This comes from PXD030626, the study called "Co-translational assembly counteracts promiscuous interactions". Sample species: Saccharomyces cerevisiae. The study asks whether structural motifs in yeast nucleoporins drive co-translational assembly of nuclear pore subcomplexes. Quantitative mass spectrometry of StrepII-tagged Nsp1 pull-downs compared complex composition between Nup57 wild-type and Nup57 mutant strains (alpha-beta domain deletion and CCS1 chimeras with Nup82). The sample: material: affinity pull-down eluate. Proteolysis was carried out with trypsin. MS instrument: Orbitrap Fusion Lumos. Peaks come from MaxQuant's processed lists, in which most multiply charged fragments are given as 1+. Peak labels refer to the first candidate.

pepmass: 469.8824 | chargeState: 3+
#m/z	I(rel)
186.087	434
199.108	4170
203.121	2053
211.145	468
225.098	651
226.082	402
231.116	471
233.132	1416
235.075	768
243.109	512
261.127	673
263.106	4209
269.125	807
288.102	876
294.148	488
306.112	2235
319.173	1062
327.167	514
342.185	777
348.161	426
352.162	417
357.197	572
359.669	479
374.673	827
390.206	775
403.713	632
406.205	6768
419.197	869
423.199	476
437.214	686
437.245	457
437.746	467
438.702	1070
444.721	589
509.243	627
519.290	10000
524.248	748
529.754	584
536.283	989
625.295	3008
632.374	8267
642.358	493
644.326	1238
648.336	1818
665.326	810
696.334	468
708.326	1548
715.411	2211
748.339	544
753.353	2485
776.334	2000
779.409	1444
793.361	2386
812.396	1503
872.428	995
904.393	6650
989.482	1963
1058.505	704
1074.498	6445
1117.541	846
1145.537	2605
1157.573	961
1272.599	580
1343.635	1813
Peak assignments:
199.108,y2-CH4SO
263.106,y2
327.167,y4-CH4SO
352.162,int. DVH
423.199,b4
509.243,b9²⁺
748.339,a7
776.334,b7
904.393,b8
1058.505,y10-CH4SO
1074.498,b10
1117.541,a11
1145.537,b11
1157.573,y11-CH4SO
1272.599,y12-CH4SO
Peptide call: ADVHDTHQIGAPM[Oxidation] (95%)
Modifications: oxidation on M13
Formula: C58H90N18O21S
Monoisotopic mass: 1406.6249 Da
Precursor mass error: +0.4 ppm
Bond coverage: 6 of 12
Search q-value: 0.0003
Protein match: Pyruvate carboxylase 2 (PYC2, P32327)
Protein positions: 1096-1108
Organism: Saccharomyces cerevisiae
Neutral mass: 1406.625 Da
Order not shown by the fragments: A1-H4, D5-H7, P12-M13